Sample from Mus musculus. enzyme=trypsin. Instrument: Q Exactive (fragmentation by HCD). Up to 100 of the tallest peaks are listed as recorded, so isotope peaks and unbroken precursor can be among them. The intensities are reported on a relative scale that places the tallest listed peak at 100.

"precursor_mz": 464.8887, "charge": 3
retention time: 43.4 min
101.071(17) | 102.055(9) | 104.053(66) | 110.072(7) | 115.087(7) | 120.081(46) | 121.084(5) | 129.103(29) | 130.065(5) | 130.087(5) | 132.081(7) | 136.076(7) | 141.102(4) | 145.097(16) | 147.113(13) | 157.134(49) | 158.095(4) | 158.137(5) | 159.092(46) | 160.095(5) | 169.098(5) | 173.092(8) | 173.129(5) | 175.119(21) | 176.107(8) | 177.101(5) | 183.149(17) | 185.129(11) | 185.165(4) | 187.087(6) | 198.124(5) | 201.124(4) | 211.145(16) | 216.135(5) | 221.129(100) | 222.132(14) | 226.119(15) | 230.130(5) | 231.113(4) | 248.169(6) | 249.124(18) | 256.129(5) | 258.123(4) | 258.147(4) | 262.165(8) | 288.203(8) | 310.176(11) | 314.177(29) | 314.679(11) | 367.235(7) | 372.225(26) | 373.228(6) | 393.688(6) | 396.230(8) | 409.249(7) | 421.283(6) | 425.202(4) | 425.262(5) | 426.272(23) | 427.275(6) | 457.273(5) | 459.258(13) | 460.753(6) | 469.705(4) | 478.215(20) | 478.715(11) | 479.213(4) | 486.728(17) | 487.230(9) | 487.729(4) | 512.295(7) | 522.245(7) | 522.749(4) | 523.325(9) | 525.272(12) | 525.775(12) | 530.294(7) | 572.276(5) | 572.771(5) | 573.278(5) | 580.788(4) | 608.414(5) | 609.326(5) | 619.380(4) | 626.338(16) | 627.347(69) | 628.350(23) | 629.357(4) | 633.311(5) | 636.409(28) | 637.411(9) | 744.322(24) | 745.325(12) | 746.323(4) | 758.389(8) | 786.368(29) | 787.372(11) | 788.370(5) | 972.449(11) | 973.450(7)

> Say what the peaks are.
* 175.119 = y1 +R
* 288.203 = y2 +L
* 425.262 = y3 +H
* 512.295 = y4 +S
* 626.338 = y5 +N
* 786.368 = y6 +C(cam)
* 393.688 = y6^2
* 972.449 = y7 +W
* 486.728 = y7^2
* 522.245 = y8^2 +A
* 249.124 = b2 +TF
* 158.095 = y1-NH3
* 478.215 = y7-NH3^2
* 231.113 = b2-H2O
* 221.129 = a2
* 110.072 = H immonium
* 120.081 = F immonium
* 159.092 = W immonium
* 121.084 = F immonium isotope
* 160.095 = W immonium isotope
* 222.132 = a2 isotope
* 478.715 = y7-NH3^2 isotope
* 479.213 = y7-NH3^2 2nd isotope
* 487.230 = y7^2 isotope
* 487.729 = y7^2 2nd isotope
* 522.749 = y8^2 isotope
* 787.372 = y6 isotope
* 788.370 = y6 2nd isotope
* 973.450 = y7 isotope

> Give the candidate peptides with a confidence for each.
TFTAWC(cam)NSHLR
ID confidence: very high
Other possibilities: -